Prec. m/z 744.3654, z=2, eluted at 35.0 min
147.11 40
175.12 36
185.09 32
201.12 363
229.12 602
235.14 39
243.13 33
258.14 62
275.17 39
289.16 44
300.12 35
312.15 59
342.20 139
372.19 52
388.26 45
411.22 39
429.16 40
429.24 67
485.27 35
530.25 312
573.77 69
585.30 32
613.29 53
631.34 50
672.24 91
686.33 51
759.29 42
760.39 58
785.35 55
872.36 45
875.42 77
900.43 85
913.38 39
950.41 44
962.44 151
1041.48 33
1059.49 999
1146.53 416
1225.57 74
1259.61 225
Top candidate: VELSPSDENEIQK - high
Theoretical neutral mass: 1486.7151 Da | Backbone bonds with an ion: 10 of 12 | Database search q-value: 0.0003 | Measured neutral mass: 1486.716 Da | Residues whose order the peaks leave open: V1-E2, N9-E10
What each peak is:
147.11,y(1)
185.09,int. SP
201.12,a(2)
229.12,b(2)
258.14,y(2)-NH3
275.17,y(2)
300.12,int. PSD
342.20,b(3)
372.19,y(6)-NH3²⁺
388.26,y(3)
411.22,b(4)-H2O
429.16,int. PSDE
429.24,b(4)
530.25,y(9)²⁺
573.77,y(10)²⁺
631.34,y(5)
686.33,y(12)-NH3²⁺
760.39,y(6)
875.42,y(7)
962.44,y(8)
1041.48,y(9)-H2O
1059.49,y(9)
1146.53,y(10)
1259.61,y(11)

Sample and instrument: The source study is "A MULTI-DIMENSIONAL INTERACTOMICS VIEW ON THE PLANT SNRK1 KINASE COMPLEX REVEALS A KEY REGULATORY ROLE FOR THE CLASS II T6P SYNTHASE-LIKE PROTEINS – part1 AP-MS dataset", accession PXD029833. Taxon: Arabidopsis thaliana. Digestion protease: trypsin.